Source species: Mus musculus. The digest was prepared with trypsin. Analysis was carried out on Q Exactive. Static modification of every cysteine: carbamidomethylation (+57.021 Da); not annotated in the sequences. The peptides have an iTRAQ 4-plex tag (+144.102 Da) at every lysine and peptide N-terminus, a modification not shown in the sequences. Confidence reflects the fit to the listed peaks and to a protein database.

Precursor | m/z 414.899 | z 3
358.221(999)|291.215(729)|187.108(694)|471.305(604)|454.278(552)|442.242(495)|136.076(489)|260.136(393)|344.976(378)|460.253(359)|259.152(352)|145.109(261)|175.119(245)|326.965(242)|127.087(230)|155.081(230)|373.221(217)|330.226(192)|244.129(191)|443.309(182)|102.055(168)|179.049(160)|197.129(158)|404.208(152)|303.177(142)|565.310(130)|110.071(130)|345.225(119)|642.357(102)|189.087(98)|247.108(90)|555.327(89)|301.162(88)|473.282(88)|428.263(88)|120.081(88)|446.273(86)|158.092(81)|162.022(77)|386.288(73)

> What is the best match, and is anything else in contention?
DISLSEYK
Match confidence: confident

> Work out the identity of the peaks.
102.055 is immonium E; 136.076 is immonium Y; 145.109 is intact tag; 260.136 is b1; 291.215 is y1; 345.225 is a2; 373.221 is b2; 442.242 is b3-H2O; 454.278 is y2; 460.253 is b3; 555.327 is b4-H2O; 565.310 is y3-H2O; 642.357 is b5-H2O

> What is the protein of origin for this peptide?
Peroxiredoxin-1 (Prdx1, P35700), residues 28 to 35.

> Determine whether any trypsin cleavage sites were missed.
It has none.